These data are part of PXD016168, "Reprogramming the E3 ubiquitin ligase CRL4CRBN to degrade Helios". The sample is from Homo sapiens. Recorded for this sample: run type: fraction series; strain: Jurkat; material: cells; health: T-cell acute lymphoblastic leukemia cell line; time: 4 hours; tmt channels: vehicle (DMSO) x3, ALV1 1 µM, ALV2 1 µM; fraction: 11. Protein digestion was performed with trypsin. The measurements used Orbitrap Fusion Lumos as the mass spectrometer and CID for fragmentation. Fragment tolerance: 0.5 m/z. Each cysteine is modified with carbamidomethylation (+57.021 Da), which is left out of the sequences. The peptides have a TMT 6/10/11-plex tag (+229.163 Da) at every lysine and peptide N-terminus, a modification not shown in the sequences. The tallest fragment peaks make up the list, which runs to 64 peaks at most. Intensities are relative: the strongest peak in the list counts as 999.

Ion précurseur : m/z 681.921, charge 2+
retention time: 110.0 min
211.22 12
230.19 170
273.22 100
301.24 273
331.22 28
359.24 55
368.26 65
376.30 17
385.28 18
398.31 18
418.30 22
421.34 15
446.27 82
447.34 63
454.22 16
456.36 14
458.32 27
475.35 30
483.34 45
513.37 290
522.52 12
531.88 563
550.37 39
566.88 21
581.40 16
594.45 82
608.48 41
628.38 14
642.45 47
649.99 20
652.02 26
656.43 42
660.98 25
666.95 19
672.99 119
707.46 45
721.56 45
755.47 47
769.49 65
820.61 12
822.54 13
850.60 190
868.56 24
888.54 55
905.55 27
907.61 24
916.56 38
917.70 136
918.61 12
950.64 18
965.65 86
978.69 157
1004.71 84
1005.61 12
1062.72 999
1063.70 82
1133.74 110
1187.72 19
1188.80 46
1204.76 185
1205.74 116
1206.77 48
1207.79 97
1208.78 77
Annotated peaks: y3 = 385.28, y4 = 456.36, y5 = 513.37, y6 = 642.45, y7 = 755.47, y8 = 868.56, y9 = 965.65, y9++ = 483.34, y10 = 1062.72, y10++ = 531.88, b1 = 301.24, b2 = 398.31, b4 = 608.48, b5 = 721.56, b6 = 850.60, b7 = 907.61, b8 = 978.69, b10 = 1188.80, y3-NH3 = 368.26, a1 = 273.22, precursor-H2O++ = 672.99, y10 13C = 1063.70
Proposed sequence: APPLLEGAPLR (firm, 99%)
Mods: only the fixed ones
Formula: C60[13C]4H108N15[15N]O16
Theoretical neutral mass: 1361.8234 Da
Matched intensity: 62%
Bonds covered: 9 of 10
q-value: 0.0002
Residues whose order the peaks leave open: P9-L10